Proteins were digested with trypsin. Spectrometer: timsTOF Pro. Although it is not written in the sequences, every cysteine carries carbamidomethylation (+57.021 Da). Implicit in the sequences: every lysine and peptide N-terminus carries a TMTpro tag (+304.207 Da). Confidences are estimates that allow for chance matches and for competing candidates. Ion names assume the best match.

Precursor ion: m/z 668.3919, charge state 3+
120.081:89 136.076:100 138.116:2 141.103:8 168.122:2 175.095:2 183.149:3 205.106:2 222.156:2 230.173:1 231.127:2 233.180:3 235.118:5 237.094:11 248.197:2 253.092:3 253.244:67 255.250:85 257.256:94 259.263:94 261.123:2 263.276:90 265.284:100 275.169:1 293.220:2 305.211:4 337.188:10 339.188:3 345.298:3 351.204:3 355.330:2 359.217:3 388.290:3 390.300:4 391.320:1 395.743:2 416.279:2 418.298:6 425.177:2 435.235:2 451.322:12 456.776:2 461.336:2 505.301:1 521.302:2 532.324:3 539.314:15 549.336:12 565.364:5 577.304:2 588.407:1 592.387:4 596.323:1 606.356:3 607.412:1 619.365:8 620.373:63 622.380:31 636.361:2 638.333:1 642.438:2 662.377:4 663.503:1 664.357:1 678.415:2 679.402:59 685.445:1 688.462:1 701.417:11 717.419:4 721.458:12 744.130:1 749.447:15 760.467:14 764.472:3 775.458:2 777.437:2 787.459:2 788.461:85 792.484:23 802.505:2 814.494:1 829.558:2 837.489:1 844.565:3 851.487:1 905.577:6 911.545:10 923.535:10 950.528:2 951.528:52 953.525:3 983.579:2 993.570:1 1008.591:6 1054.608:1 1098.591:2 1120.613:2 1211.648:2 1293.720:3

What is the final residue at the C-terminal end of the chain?
It is lysine (K).

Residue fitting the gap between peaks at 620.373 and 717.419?
The observed gap, 97.046, agrees with the residue mass of proline (P), 97.053.

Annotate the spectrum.
451.322  y1
565.364  y2
622.380  y3
679.402  y4
792.484  y5
905.577  y6
418.298  b1
549.336  b2
620.373  b3
717.419  b4
788.461  b5
951.528  b6
1098.591  b7
775.458  y5-NH3
390.300  a1
760.467  a5
923.535  a6
662.377  prec-H2O³⁺
120.081  immonium F
136.076  immonium Y
305.211  cleaved tag

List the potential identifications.
LMAPAYFILGGNK
Reliability: near certain
Other possibilities: none found
Probable second peptide in the scan: FSPIPFPPLSYK [z=3] - b2 539.314, b3 636.361, b4 749.447, y4 814.494, y5 911.545, b6 993.570